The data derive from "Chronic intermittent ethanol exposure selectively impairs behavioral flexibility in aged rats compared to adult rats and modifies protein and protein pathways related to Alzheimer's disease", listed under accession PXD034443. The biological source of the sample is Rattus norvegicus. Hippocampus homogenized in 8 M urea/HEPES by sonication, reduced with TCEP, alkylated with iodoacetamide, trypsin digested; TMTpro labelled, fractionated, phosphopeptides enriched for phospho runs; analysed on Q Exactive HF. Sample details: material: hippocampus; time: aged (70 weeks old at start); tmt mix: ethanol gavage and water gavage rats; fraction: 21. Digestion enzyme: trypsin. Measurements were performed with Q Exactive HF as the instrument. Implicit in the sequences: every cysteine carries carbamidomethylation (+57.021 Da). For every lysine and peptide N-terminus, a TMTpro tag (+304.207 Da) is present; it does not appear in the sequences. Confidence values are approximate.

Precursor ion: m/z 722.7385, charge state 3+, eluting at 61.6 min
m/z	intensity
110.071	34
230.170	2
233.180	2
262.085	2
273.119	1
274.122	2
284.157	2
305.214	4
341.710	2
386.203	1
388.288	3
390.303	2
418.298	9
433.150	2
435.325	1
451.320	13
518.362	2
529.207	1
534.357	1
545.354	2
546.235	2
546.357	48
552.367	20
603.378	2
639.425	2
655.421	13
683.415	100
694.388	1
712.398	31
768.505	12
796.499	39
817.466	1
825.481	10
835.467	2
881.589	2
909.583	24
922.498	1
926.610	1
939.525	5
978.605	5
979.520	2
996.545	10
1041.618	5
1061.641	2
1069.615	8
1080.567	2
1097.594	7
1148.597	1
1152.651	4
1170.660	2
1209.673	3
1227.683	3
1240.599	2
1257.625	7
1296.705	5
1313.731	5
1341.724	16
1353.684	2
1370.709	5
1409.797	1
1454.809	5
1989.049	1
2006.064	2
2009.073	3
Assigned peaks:
451.32 y1 +K
552.37 y2 +T
712.40 y3 +C
825.48 y4 +L
939.53 y5 +N
996.55 y6 +G
1097.59 y7 +T
1257.63 y8 +C
1370.71 y9 +L
418.30 b1 +I
546.36 b2 +Q
683.42 b3 +H
796.50 b4 +I
909.58 b5 +L
1069.62 b6 +C
1170.66 b7 +T
1227.68 b8 +G
1341.72 b9 +N
1454.81 b10 +L
534.36 y2-H2O
694.39 y3-H2O
922.50 y5-NH3
979.52 y6-NH3
1080.57 y7-NH3
1240.60 y8-NH3
1353.68 y9-NH3
1152.65 b7-H2O
1209.67 b8-H2O
390.30 a1
518.36 a2
655.42 a3
768.51 a4
881.59 a5
1041.62 a6
1313.73 a9
262.09 internal CT
273.12 internal TGN
274.12 internal LC
386.20 internal TGNL
433.15 internal CTGN
110.07 immonium H
305.21 intact tag
Proposed sequence: IQHILCTGNLCTK
Est. probability: 0.99
Not ruled out: none
Modified residues: only the fixed ones; Calculated mass: 2165.1946 Da; Mass error: -0.4 ppm; Matched intensity: 91%; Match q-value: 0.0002; From protein: Vacuolar protein sorting-associated protein 29 (Vps29, B2RZ78); Taxon: Rattus norvegicus; Order taken from the database: none